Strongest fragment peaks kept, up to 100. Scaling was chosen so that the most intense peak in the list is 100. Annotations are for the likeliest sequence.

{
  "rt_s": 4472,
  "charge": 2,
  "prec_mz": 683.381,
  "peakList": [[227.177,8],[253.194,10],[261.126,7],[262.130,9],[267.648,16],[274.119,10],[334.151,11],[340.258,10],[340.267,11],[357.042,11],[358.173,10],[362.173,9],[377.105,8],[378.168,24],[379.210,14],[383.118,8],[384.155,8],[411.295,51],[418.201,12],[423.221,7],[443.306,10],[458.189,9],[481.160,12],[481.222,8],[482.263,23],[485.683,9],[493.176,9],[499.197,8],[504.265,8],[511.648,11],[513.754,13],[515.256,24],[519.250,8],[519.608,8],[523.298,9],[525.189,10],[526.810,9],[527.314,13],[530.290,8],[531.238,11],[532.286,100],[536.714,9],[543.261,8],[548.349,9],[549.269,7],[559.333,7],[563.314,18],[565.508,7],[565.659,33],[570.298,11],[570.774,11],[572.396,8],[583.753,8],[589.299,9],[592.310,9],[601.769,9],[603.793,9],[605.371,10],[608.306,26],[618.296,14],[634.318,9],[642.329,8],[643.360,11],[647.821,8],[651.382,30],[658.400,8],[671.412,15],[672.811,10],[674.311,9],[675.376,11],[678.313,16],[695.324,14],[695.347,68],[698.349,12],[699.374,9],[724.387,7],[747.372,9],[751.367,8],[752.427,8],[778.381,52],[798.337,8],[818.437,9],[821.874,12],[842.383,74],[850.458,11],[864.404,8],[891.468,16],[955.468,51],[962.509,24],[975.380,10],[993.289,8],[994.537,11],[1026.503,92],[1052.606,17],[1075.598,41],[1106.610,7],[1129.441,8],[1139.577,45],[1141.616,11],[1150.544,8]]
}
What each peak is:
ion	m/z
y4	532.286
y8	1026.503
y6	842.383
y5	695.347
y6-CH4SO	778.381
b4	411.295
y7	955.468
y9	1139.577
parent-CH4SO^2+	651.382
y4-NH3	515.256
y8-CH4SO	962.509
y7-CH4SO	891.468
b6	671.412
y8^2+	513.754
y9^2+	570.298
internal YPP	358.173
b3	340.258
b2	227.177
Putative IDs:
#1 LIIALM(ox)YPPYR (confidence 0.99)
Modifications: oxidation on M6
Chemical formula: C66H104N14O15S
Calculated mass: 1364.7526 Da
Explained intensity: 44%

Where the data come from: Sample from Bos taurus. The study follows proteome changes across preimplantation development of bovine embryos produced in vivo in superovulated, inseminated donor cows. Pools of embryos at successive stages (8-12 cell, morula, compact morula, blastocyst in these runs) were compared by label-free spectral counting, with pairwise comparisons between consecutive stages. Embryo pools lysed, reduced, alkylated and Trypsin/LysC digested with PreOmics iST kit; one embryo-equivalent (~300 ng) on Aurora C18 nanoLC column, 120 min gradient, timsTOF Pro DDA-PASEF; spectral counting quantification. Proteins were subjected to digestion with trypsin. Instrument of acquisition: timsTOF Pro.